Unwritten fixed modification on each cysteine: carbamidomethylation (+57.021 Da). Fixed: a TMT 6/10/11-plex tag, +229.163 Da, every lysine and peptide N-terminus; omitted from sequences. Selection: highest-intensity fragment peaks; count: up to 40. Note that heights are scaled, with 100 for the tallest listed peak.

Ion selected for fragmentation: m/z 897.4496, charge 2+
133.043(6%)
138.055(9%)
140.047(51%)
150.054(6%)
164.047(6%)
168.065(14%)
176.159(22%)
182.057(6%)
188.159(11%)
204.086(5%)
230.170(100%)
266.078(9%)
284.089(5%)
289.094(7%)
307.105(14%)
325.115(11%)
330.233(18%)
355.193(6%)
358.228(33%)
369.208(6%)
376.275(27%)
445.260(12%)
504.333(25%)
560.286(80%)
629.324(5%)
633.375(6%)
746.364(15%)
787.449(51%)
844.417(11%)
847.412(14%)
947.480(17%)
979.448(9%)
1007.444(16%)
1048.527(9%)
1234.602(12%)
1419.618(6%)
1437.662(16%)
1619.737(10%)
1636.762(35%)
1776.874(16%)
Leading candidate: QSDWTCPGEQK (0.99)
Elemental formula: C71[13C]8H122N18[15N]2O25S
Precursor mass error: +1.5 ppm
Neutral mass: 1792.885 Da
Fragment assignments:
133.043(6%) [imm C(cam)]
138.055(9%) [none]
140.047(51%) [none]
150.054(6%) [none]
164.047(6%) [none]
168.065(14%) [none]
176.159(22%) [none]
182.057(6%) [none]
188.159(11%) [none]
204.086(5%) [none]
230.170(100%) [cleaved tag]
266.078(9%) [none]
284.089(5%) [none]
289.094(7%) [none]
307.105(14%) [none]
325.115(11%) [none]
330.233(18%) [a1]
355.193(6%) [none]
358.228(33%) [b1]
369.208(6%) [none]
376.275(27%) [y1]
445.260(12%) [b2]
504.333(25%) [y2]
560.286(80%) [b3]
629.324(5%) [none]
633.375(6%) [y3]
746.364(15%) [b4]
787.449(51%) [y5]
844.417(11%) [none]
847.412(14%) [b5]
947.480(17%) [y6]
979.448(9%) [a6]
1007.444(16%) [b6]
1048.527(9%) [y7]
1234.602(12%) [y8]
1419.618(6%) [none]
1437.662(16%) [none]
1619.737(10%) [none]
1636.762(35%) [none]
1776.874(16%) [none]

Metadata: The analysed material came from Nematostella vectensis. Sample conditions: material: decellularized mesoglea (extracellular matrix). The enzyme used for digestion was trypsin. The mass spectrometer was Q Exactive.